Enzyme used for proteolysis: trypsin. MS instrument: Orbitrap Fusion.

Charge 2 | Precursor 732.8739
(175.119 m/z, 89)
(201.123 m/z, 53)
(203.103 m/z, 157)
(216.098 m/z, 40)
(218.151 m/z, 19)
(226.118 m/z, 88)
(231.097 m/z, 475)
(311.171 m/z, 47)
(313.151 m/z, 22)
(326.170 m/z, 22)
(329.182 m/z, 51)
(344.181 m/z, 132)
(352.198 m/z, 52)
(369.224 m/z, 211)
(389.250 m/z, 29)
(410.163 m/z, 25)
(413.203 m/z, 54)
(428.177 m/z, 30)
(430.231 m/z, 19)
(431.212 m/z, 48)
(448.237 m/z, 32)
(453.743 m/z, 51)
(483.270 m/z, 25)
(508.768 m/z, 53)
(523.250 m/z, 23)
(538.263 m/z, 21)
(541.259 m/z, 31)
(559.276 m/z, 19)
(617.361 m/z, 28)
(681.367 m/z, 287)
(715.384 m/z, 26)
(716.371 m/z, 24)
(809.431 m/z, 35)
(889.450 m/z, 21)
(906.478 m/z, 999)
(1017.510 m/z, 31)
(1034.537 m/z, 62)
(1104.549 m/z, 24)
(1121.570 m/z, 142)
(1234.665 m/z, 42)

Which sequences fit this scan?
1. TELSQPQPTNPPR 99%

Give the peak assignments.
y_8: 906.478
b_2: 231.097
y_6: 681.367
y_3: 369.224
a_2: 203.103
y_10: 1121.570
b_3: 344.181
y_1: 175.119
internal-QP: 226.118
y_9: 1034.537
b_4-H2O: 413.203
y_9-H2O++: 508.768
internal-LS: 201.123
y_3-NH3: 352.198
internal-LSQ: 329.182
y_8++: 453.743
b_4: 431.212
internal-LSQ-H2O: 311.171
y_11: 1234.665
internal-SQ: 216.098
y_7: 809.431
y_9-NH3: 1017.510
b_5-H2O: 541.259
y_4: 483.270
y_10-NH3: 1104.549
internal-SQP: 313.151
b_3-H2O: 326.170
internal-PQPTN: 538.263
y_8-NH3: 889.450
b_5: 559.276

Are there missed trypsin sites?
No missed sites.

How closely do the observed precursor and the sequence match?
The mass error is -2.5 ppm, as the calculated m/z is 732.8757.

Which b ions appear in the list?
b2, b3, b4 and b5.

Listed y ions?
y1, y3, y4, y6, y7, y8, y9, y10 and y11.